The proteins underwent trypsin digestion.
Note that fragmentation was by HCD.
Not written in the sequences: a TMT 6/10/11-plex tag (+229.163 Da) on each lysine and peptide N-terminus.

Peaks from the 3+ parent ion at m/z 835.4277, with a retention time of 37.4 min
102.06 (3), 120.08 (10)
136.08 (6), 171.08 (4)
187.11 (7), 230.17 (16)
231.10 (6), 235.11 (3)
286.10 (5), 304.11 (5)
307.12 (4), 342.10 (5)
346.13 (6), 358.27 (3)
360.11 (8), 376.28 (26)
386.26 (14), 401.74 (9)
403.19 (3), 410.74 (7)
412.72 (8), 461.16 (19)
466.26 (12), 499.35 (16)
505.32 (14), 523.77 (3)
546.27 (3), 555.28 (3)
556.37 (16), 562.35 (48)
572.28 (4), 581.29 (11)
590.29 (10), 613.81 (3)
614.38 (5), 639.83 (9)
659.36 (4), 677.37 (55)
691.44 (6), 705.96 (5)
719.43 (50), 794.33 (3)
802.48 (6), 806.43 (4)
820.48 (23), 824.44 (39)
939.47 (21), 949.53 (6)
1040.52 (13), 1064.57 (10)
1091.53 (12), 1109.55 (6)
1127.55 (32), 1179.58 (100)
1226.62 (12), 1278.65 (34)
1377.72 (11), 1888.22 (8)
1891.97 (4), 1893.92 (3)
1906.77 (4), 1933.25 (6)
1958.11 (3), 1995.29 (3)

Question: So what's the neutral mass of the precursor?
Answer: Neutral mass = 3 × (m/z − 1.00728) = 2503.261 Da.

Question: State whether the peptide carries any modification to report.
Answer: Yes, it is modified: deamidation on N16.

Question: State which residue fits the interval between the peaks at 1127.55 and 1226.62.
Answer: The separation is 99.07, consistent with valine (V) at residue mass 99.07.

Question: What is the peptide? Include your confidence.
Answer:
  GVLGYTEDDVVSTDFN(+0.98)GEK	very strong

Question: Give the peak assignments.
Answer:
Imm-E 102.06
Imm-F 120.08
Imm-Y 136.08
internal-VS 187.11
cleaved tag 230.17
internal-TE 231.10
internal-EDD-H2O 342.10
internal-TED 346.13
a2+ 358.27
internal-EDD 360.11
y1+ 376.28
b2+ 386.26
y5++ 412.72
internal-TEDD 461.16
b3+ 499.35
y2+ 505.32
y8-H2O++ 555.28
b4+ 556.37
y3+ 562.35
y9++ 613.81
y4-H2O+ 659.36
y4+ 677.37
a5+ 691.44
b5+ 719.43
b6-H2O+ 802.48
y5-H2O+ 806.43
b6+ 820.48
y5+ 824.44
y6+ 939.47
b7+ 949.53
y7+ 1040.52
y18++ 1109.55
y8+ 1127.55
b9+ 1179.58
y9+ 1226.62
b10+ 1278.65
b11+ 1377.72

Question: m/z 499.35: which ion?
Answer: m/z 499.35 is labelled b3+, which refers to the first 3 residues (GVL), charge 1+.

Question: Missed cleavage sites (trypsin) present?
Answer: There are none.